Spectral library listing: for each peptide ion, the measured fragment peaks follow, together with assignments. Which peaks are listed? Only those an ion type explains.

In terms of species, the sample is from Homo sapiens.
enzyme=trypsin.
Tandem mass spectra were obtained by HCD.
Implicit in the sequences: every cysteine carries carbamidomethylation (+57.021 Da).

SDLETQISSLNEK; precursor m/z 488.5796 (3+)
101.07/17 <imm(Q)>; 102.06/13 <imm(E)>; 129.10/32 <y1-H2O>; 130.09/16 <y1-NH3>; 147.11/30 <y1>; 173.13/10 <int. IS-CO>; 175.07/21 <a2>; 201.12/23 <int. IS>;
203.07/19 <b2>; 212.10/7 <int. TQ-H2O>; 215.14/14 <int. LE-CO>; 228.13/5 <int. LN>; 229.12/7 <int. DL>; 230.11/12 <int. TQ>; 243.13/19 <int. LE>; 244.09/8 <int. NE>;
258.14/10 <y2-H2O>; 276.15/14 <y2>; 288.15/5 <a3>; 316.15/20 <b3>; 339.17/6 <y6 2+>; 373.17/11 <y3-NH3>; 390.20/25 <y3>; 427.18/7 <b4-H2O>;
445.19/24 <b4>; 503.28/20 <y4>; 528.23/17 <b5-H2O>; 546.24/13 <b5>; 590.31/36 <y5>; 656.29/9 <b6-H2O>; 659.34/8 <y6-H2O>; 660.33/6 <y6-NH3>;
674.29/10 <b6>; 677.35/100 <y6>; 790.43/26 <y7>
Estimated confidence: 99%

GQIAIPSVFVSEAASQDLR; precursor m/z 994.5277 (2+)
157.13/3 <int. IA-CO>; 169.06/5 <b2-NH3>; 175.12/2 <y1>; 185.09/2 <int. PS>; 185.13/9 <int. IA>; 186.09/25 <b2>; 242.15/2 <int. QI>; 266.15/3 <int. PSV-H2O>;
271.18/2 <a3>; 284.16/2 <int. PSV>; 288.20/12 <y2>; 298.21/3 <int. IAI>; 299.17/34 <b3>; 342.21/8 <a4>; 352.20/1 <b4-H2O>; 353.18/8 <b4-NH3>;
370.21/57 <b4>; 403.23/3 <y3>; 431.23/3 <int. PSVF>; 455.30/13 <a5>; 465.28/1 <b5-H2O>; 466.27/8 <b5-NH3>; 483.29/15 <b5>; 530.30/2 <int. PSVFV>;
618.32/4 <y5>; 689.36/5 <y6>; 753.38/9 <y14 2+>; 760.40/6 <y7>; 809.93/1 <y15 2+>; 889.44/3 <y8>; 976.47/13 <y9>; 1075.54/7 <y10>;
1222.61/13 <y11>; 1321.68/2 <y12>; 1408.71/2 <y13>; 1487.75/1 <y14-H2O>; 1488.75/2 <y14-H2O isotope>; 1505.76/100 <y14>; 1618.86/4 <y15>
Estimated confidence: 99%

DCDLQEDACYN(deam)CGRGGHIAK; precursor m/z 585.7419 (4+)
101.07/10 <imm(Q)>; 102.06/19 <imm(E)>; 110.07/7 <imm(H)>; 129.10/25 <y1-H2O>; 130.09/10 <y1-NH3>; 133.04/27 <imm(C(cam))>; 136.08/26 <imm(Y)>; 147.11/22 <y1>;
201.12/15 <y2-NH3>; 218.15/25 <y2>; 227.07/13 <int. ED-H2O>; 229.12/8 <int. DL>; 232.08/7 <int. AC>; 242.15/20 <int. LQ>; 245.08/12 <int. ED>; 276.06/23 <b2>;
331.23/9 <y3>; 357.17/6 <int. DLQ>; 391.09/86 <b3>; 465.21/10 <y12 3+>; 476.18/13 <a4>; 478.25/30 <y9 2+>; 504.18/38 <b4>; 535.76/42 <y10 2+>;
617.29/100 <y11 2+>; 632.23/15 <b5>; 688.80/9 <y12-NH3 2+>; 697.31/79 <y12 2+>; 732.83/39 <y13 2+>; 761.27/6 <b6>; 790.34/24 <y14 2+>; 790.84/28 <y14 2+ isotope>;
845.85/7 <y15-H2O 2+>; 876.30/8 <b7>; 955.48/8 <y9>
Estimated confidence: 99%

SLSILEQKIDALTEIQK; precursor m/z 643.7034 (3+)
129.10/12 <y1-H2O>; 147.11/7 <y1>; 173.13/100 <a2>; 199.18/4 <int. IL-CO>; 201.12/41 <b2>; 227.18/3 <int. IL>; 242.15/3 <int. IQ>; 243.13/7 <int. LE>;
257.16/8 <y2-H2O>; 258.14/6 <y2-NH3>; 270.15/16 <b3-H2O>; 275.17/7 <y2>; 288.16/13 <b3>; 314.21/6 <int. LSI>; 371.19/6 <int. LEQ>; 383.23/10 <b4-H2O>;
388.26/8 <y3>; 499.28/5 <y4-H2O>; 517.30/7 <y4>; 579.84/3 <y10 2+>; 618.35/16 <y5>; 634.87/4 <y11-H2O 2+>; 635.36/9 <y11-NH3 2+>; 699.39/12 <y12-H2O 2+>;
708.39/7 <y12 2+>; 708.89/7 <y12 2+ isotope>; 731.43/8 <y6>; 764.93/27 <y13 2+>; 802.47/11 <y7>; 821.48/5 <y14 2+>; 821.98/8 <y14 2+ isotope>; 864.99/36 <y15 2+>;
865.49/52 <y15 2+ isotope>; 917.50/24 <y8>; 1012.58/3 <y9-H2O>; 1030.58/15 <y9>; 1158.67/8 <y10>
Estimated confidence: 99%